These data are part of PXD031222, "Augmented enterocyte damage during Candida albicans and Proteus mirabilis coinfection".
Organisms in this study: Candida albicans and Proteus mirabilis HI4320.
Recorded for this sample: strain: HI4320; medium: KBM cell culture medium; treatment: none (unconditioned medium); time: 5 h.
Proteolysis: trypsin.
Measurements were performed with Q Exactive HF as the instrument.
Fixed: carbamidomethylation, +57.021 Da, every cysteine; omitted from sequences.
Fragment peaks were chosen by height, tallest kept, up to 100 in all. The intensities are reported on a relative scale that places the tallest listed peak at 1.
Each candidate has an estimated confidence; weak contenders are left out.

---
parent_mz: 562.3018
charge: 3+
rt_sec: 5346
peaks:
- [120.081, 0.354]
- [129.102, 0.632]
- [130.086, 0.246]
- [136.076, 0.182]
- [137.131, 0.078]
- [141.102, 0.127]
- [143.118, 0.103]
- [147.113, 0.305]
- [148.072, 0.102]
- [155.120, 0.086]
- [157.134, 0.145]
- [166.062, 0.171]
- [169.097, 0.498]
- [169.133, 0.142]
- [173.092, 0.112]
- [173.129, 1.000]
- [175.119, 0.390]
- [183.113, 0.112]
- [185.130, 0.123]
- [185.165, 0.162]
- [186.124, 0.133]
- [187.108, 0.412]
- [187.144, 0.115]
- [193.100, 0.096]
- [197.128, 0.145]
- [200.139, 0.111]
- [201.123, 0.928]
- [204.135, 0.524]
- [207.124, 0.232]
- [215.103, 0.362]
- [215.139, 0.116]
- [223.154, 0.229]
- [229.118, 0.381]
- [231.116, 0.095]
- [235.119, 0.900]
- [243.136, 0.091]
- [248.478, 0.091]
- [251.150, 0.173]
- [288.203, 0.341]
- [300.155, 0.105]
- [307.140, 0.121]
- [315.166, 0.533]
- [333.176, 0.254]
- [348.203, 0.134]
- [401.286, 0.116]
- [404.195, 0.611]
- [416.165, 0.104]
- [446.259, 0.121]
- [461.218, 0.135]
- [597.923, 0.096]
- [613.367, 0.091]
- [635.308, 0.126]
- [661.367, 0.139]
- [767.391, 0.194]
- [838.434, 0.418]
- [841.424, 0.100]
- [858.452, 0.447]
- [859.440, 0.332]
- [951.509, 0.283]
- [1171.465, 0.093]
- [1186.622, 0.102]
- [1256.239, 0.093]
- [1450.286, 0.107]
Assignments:
  147.113 y1
  204.135 y2
  333.176 y3
  446.259 y4
  767.391 y7
  838.434 y8
  951.509 y9
  215.103 b2
  129.102 y1-H2O
  130.086 y1-NH3
  186.124 y2-H2O
  315.166 y3-H2O
  187.108 a2
  300.155 internal DIA
  348.203 internal PHI
  136.076 imm. Y
Candidate: VDIATPHIAGYTLEGK
Estimated confidence: 99%
Other candidates: none found
Mods: none
Theoretical neutral mass: 1683.8832 Da
Mass error: +0.2 ppm
Explained intensity: 31%
From protein: Erythronate-4-phosphate dehydrogenase (pdxB, B4EZF9)
Organism: Proteus mirabilis
Order not shown by the fragments: V1-D2, I3-H7, G10-T12